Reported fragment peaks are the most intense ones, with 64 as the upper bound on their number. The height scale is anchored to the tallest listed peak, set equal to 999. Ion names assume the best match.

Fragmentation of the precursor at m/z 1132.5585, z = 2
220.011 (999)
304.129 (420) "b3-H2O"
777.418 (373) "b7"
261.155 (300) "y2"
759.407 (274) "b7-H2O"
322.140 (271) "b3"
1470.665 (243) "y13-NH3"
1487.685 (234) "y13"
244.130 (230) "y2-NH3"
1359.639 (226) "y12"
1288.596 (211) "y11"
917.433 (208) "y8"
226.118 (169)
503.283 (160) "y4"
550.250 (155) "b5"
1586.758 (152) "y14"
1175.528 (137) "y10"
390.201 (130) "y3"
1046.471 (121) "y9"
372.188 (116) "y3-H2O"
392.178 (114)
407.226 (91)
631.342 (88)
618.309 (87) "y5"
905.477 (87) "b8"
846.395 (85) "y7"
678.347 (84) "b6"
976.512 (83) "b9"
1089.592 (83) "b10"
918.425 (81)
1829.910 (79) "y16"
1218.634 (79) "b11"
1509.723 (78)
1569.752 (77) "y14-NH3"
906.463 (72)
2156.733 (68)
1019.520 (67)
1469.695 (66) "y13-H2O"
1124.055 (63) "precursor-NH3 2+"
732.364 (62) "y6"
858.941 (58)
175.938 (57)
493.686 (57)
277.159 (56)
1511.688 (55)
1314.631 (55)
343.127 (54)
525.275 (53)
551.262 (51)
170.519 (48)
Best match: ASYLDKVQALEEANNDLENK
ID confidence: 99%
Close rivals: none
Chemical formula: C96H154N26O37; Theoretical neutral mass: 2263.0968 Da; Organism: Homo sapiens; Peptide ends: one end was not made by the enzyme

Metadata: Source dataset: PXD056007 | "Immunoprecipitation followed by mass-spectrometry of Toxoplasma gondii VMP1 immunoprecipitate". organism=Toxoplasma gondii RH. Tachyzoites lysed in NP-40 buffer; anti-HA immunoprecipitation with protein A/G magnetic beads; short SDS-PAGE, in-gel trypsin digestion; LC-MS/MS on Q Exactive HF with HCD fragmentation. Conditions of this sample: strain: RH TIR1; material: tachyzoites grown in human foreskin fibroblasts; genotype: parental (RHTIR1); treatment: no auxin (IAA); time: 48 h post-infection; extract: anti-HA immunoprecipitate. enzyme=trypsin. Acquired on Q Exactive HF with HCD.